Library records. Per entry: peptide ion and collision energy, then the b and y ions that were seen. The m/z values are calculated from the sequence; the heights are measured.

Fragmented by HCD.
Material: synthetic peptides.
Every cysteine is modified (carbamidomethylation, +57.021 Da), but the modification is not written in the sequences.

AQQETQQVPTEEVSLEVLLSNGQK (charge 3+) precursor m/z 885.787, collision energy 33
147.113: 149 "y1"
200.103: 165 "b2"
275.171: 56 "y2"
328.162: 60 "b3"
332.193: 225 "y3"
446.236: 380 "y4"
533.268: 1000 "y5"
558.252: 126 "b5"
594.335: 27 "y11++"
646.352: 773 "y6"
686.310: 157 "b6"
759.436: 616 "y7"
814.369: 293 "b7"
858.504: 444 "y8"
913.437: 928 "b8"
987.547: 584 "y9"
1100.631: 232 "y10"
1187.663: 550 "y11"
1240.580: 29 "b11"
1286.731: 121 "y12"
1369.623: 65 "b12"
1415.774: 54 "y13"
1468.691: 28 "b13"
1544.817: 39 "y14"
1742.917: 71 "y16"

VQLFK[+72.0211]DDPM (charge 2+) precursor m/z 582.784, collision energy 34
150.058: 33 "y1"
228.134: 497 "b2"
247.111: 1000 "y2"
341.218: 325 "b3"
362.138: 55 "y3"
488.287: 52 "b4"
677.281: 13 "y5"
688.403: 36 "b5"
803.430: 35 "b6"
918.457: 50 "b7"

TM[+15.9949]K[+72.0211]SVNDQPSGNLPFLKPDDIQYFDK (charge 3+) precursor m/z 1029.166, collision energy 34
147.113: 228 "y1"
249.090: 435 "b2"
262.140: 169 "y2"
409.208: 242 "y3"
449.206: 353 "b3"
536.238: 154 "b4"
572.271: 412 "y4"
635.307: 115 "b5"
700.330: 123 "y5"
813.414: 403 "y6"
928.441: 218 "y7"
1047.531: 321 "y18++"
1140.521: 1000 "y9"
1268.616: 328 "y10"
1319.145: 173 "y23++"
1625.821: 352 "y13"

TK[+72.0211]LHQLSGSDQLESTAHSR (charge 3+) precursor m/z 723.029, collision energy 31
175.119: 180 "y1"
200.109: 39 "y3++"
235.627: 16 "y4++"
262.151: 147 "y2"
286.151: 44 "y5++"
302.171: 185 "b2"
329.667: 108 "y6++"
340.690: 61 "b5++"
394.188: 97 "y7++"
397.232: 21 "b6++"
399.210: 217 "y3"
415.255: 77 "b3"
440.748: 57 "b7++"
450.730: 151 "y8++"
469.259: 46 "b8++"
470.247: 284 "y4"
512.775: 71 "b9++"
514.760: 16 "y9++"
552.314: 87 "b4"
570.288: 292 "b10++"
571.295: 234 "y5"
615.789: 8 "y11++"
634.318: 196 "b11++"
644.300: 10 "y12++"
658.327: 931 "y6"
680.373: 240 "b5"
687.816: 42 "y13++"
690.859: 98 "b12++"
744.358: 32 "y14++"
755.381: 29 "b13++"
787.369: 1000 "y7"
793.457: 234 "b6"
798.897: 19 "b14++"
808.387: 12 "y15++"
876.917: 156 "y16++"
880.489: 137 "b7"
884.939: 10 "b16++"
900.453: 472 "y8"
933.459: 24 "y17++"
937.510: 55 "b8"
953.469: 14 "b17++"
1024.542: 96 "b9"
1028.512: 109 "y9"
1139.569: 212 "b10"
1143.539: 14 "y10"
1267.628: 220 "b11"
1287.592: 36 "y12"
1374.624: 32 "y13"
1380.712: 33 "b12"
1487.708: 20 "y14"
1509.754: 16 "b13"
1615.767: 6 "y15"

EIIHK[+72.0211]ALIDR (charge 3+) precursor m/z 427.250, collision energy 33
175.119: 879 "y1"
202.119: 34 "y3++"
243.134: 46 "b2"
290.146: 417 "y2"
294.179: 48 "y5++"
403.230: 1000 "y3"
462.767: 417 "y7++"
516.314: 544 "y4"
519.309: 47 "y8++"
587.351: 413 "y5"
693.393: 34 "b5"
764.430: 26 "b6"
787.467: 520 "y6"
924.526: 33 "y7"

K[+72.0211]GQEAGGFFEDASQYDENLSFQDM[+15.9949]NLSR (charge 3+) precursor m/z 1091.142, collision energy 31
175.119: 645 "y1"
258.145: 333 "b2"
262.151: 568 "y2"
375.235: 117 "y3"
376.174: 229 "y6++"
386.203: 444 "b3"
424.201: 80 "b8++"
489.278: 406 "y4"
513.737: 191 "y8++"
515.246: 559 "b4"
557.253: 18 "y9++"
586.283: 408 "b5"
613.795: 71 "y10++"
619.770: 121 "b11++"
636.313: 438 "y5"
643.305: 41 "b6"
655.288: 139 "b12++"
700.326: 642 "b7"
735.338: 266 "y12++"
751.340: 602 "y6"
792.852: 100 "y13++"
847.394: 291 "b8"
879.399: 383 "y7"
994.463: 266 "b9"
1026.467: 715 "y8"
1079.964: 14 "b19++"
1113.499: 1000 "y9"
1123.505: 196 "b10"
1213.016: 26 "y20++"
1226.583: 369 "y10"
1238.532: 185 "b11"
1261.043: 106 "b22++"
1309.570: 87 "b12"
1318.557: 23 "b23++"
1340.626: 123 "y11"
1379.090: 36 "y24++"
1396.602: 162 "b13"
1469.669: 120 "y12"
1524.660: 55 "b14"

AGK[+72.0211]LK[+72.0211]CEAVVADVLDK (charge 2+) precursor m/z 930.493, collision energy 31
129.066: 41 "b2"
147.113: 78 "y1"
262.140: 162 "y2"
329.182: 1000 "b3"
375.224: 144 "y3"
442.266: 130 "b4"
474.292: 117 "y4"
589.319: 105 "y5"
609.805: 7 "y11++"
642.382: 73 "b5"
660.356: 211 "y6"
693.850: 12 "b12++"
759.425: 194 "y7"
802.413: 19 "b6"
858.493: 51 "y8"
929.530: 118 "y9"
1058.573: 84 "y10"
1218.604: 4 "y11"

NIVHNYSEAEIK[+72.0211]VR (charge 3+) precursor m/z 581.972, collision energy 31
175.119: 711 "y1"
228.134: 375 "b2"
237.655: 14 "y3++"
274.187: 160 "y2"
289.656: 37 "b5++"
294.197: 233 "y4++"
327.203: 116 "b3"
371.188: 35 "b6++"
458.759: 43 "y7++"
474.303: 587 "y3"
514.743: 23 "b9++"
578.305: 142 "b5"
587.388: 1000 "y4"
716.430: 532 "y5"
741.368: 157 "b6"
758.891: 107 "y12++"
787.467: 488 "y6"
828.400: 106 "b7"
916.510: 179 "y7"
957.442: 192 "b8"
1003.542: 77 "y8"
1028.480: 123 "b9"
1157.522: 99 "b10"
1166.605: 74 "y9"
1270.606: 36 "b11"
1280.648: 128 "y10"

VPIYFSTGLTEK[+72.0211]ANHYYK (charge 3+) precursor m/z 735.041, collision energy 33
147.113: 1000 "y1"
197.128: 838 "b2"
310.176: 312 "y2"
310.213: 157 "b3"
473.239: 287 "y3"
473.276: 142 "b4"
498.251: 190 "y7++"
610.298: 292 "y4"
613.296: 218 "y9++"
724.341: 319 "y5"
748.873: 198 "y12++"
792.389: 246 "y13++"
795.378: 576 "y6"
947.455: 539 "y15++"
947.473: 539 "b16++"
995.495: 533 "y7"
1124.537: 409 "y8"
1225.585: 787 "y9"
1338.669: 154 "y10"
1395.690: 383 "y11"
1496.738: 227 "y12"
1583.770: 297 "y13"

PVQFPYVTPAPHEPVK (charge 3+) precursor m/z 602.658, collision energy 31
147.113: 353 "y1"
197.128: 364 "b2"
246.181: 30 "y2"
305.171: 68 "y5++"
325.187: 590 "b3"
343.234: 248 "y3"
353.698: 270 "y6++"
389.216: 72 "y7++"
437.743: 209 "y8++"
472.255: 570 "b4"
488.267: 124 "y9++"
569.308: 173 "b5"
609.336: 105 "y5"
667.848: 76 "b12++"
667.859: 76 "y12++"
706.388: 565 "y6"
732.370: 525 "b13++"
732.372: 525 "b6"
741.393: 45 "y13++"
777.425: 129 "y7"
805.422: 23 "y14++"
830.430: 22 "b15++"
831.440: 196 "b7"
874.478: 1000 "y8"
975.526: 310 "y9"
1074.594: 85 "y10"
1100.578: 13 "b10"
1334.689: 43 "b12"
1334.710: 43 "y12"
1463.732: 6 "b13"

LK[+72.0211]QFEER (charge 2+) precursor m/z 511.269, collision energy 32
175.119: 166 "y1"
290.640: 2 "y4++"
304.162: 227 "y2"
314.207: 367 "b2"
354.669: 4 "y5++"
424.213: 3 "b6++"
433.204: 100 "y3"
442.266: 57 "b3"
454.727: 163 "y6++"
580.273: 369 "y4"
589.334: 5 "b4"
708.331: 1000 "y5"
718.377: 3 "b5"
847.420: 2 "b6"
908.447: 288 "y6"

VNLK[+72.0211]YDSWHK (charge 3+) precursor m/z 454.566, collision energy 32
147.113: 1000 "y1"
214.119: 306 "b2"
264.163: 11 "b4++"
284.172: 311 "y2"
336.659: 12 "y5++"
345.695: 9 "b5++"
403.208: 16 "b6++"
470.251: 60 "y3"
518.248: 459 "y7++"
527.319: 61 "b4"
539.764: 8 "b8++"
557.283: 286 "y4"
574.790: 250 "y8++"
631.812: 112 "y9++"
672.310: 225 "y5"
690.382: 3 "b5"
805.409: 16 "b6"
835.373: 713 "y6"
1035.489: 350 "y7"

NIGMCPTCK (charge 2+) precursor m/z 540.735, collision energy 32
147.113: 807 "y1"
228.134: 434 "b2"
285.156: 119 "b3"
307.143: 726 "y2"
408.191: 9 "y3"
416.196: 49 "b4"
483.714: 55 "y8++"
505.244: 497 "y4"
576.227: 13 "b5"
665.275: 254 "y5"
774.327: 4 "b7"
796.315: 175 "y6"
853.336: 1000 "y7"
966.421: 9 "y8"

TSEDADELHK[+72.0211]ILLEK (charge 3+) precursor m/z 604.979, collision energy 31
147.113: 634 "y1"
189.087: 1000 "b2"
276.155: 439 "y2"
318.130: 29 "b3"
389.239: 610 "y3"
433.157: 41 "b4"
476.795: 149 "y7++"
502.324: 286 "y4"
504.194: 14 "b5"
533.337: 58 "y8++"
597.858: 104 "y9++"
615.408: 117 "y5"
655.372: 319 "y10++"
690.890: 405 "y11++"
748.404: 860 "y12++"
812.925: 699 "y13++"
815.524: 193 "y6"
856.441: 589 "y14++"
952.583: 279 "y7"
998.406: 13 "b9"
1065.667: 96 "y8"
1194.709: 59 "y9"
1198.522: 8 "b10"
1309.736: 46 "y10"
1380.773: 15 "y11"
1424.690: 8 "b12"